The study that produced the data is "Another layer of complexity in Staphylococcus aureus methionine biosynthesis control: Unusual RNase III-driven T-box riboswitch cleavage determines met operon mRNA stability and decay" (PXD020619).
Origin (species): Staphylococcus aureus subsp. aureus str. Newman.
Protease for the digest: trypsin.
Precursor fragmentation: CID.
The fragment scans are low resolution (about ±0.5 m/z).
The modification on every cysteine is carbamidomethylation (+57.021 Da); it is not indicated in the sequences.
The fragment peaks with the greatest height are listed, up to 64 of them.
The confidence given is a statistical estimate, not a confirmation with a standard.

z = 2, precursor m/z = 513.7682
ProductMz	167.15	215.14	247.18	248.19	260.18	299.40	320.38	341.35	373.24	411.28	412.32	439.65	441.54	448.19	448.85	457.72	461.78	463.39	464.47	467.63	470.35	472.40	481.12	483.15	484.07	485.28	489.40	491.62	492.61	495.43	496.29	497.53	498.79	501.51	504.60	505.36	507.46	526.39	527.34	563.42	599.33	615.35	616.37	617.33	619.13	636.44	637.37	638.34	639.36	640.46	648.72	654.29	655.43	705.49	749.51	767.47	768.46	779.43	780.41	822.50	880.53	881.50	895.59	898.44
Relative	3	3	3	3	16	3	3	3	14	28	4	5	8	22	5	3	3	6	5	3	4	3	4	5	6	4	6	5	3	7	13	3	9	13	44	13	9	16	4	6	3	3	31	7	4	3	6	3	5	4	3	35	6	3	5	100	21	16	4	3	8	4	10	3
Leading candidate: MKIQDYTK - 99%
Theoretical neutral mass: 1025.5216 Da | Cleavages seen: 7 of 7 | From protein: Probable DNA-directed RNA polymerase subunit delta (rpoE, A6QIX2) | Protein positions: 1-8 | Protein's organism: Staphylococcus aureus | Neutral mass: 1025.522 Da
Peak assignments:
- 248.19: y2
- 260.18: b2
- 373.24: b3
- 411.28: y3
- 412.32: y3 isotope
- 448.19: y7++
- 501.51: b4
- 504.60: prec-H2O++
- 526.39: y4
- 527.34: y4 isotope
- 599.33: b5-NH3
- 616.37: b5
- 617.33: b5 isotope
- 636.44: y5-H2O
- 637.37: y5-NH3
- 654.29: y5
- 655.43: y5 isotope
- 749.51: y6-H2O
- 767.47: y6
- 768.46: y6 isotope
- 779.43: b6
- 780.41: b6 isotope
- 880.53: b7
- 881.50: b7 isotope
- 895.59: y7